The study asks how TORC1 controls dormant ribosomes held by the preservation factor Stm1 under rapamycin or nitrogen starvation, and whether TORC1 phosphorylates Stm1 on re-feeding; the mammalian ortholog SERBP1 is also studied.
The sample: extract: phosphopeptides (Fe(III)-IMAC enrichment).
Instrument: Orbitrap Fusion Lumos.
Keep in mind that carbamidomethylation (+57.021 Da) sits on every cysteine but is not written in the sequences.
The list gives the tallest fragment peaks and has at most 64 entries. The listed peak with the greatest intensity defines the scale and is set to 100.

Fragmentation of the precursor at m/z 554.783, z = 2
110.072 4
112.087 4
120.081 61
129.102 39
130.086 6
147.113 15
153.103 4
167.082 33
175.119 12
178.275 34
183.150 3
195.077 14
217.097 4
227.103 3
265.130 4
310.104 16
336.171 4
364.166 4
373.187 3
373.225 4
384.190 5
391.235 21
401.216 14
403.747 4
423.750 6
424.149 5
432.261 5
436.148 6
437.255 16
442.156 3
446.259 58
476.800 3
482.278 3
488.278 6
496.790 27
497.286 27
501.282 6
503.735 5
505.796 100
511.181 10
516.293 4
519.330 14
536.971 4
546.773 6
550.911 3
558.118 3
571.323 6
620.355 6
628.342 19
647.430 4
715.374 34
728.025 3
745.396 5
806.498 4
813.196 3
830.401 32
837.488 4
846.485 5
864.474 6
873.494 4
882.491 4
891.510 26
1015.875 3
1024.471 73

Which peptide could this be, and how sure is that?
FS[Phospho]FKKPFK (confidence 99%)

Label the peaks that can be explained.
147.113: y1, 391.235: y3, 519.330: y4, 647.430: y5, 129.102: y1-H2O, 130.086: y1-NH3, 373.225: y3-H2O, 432.261: y7-H3PO4(2+), 217.097: b2-H3PO4, 364.166: b3-H3PO4, 620.355: b5-H3PO4, 864.474: b7-H3PO4, 505.796: p-H3PO4(2+), 120.081: immonium F

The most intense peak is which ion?
The peak at m/z 505.796 belongs to p-H3PO4(2+), i.e. the whole peptide after loss of phosphoric acid.

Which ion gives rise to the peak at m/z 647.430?
Peak m/z 647.430 -> y5: the last 5 residues (KKPFK), charge 1+.

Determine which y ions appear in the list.
y1, y3, y4 and y5.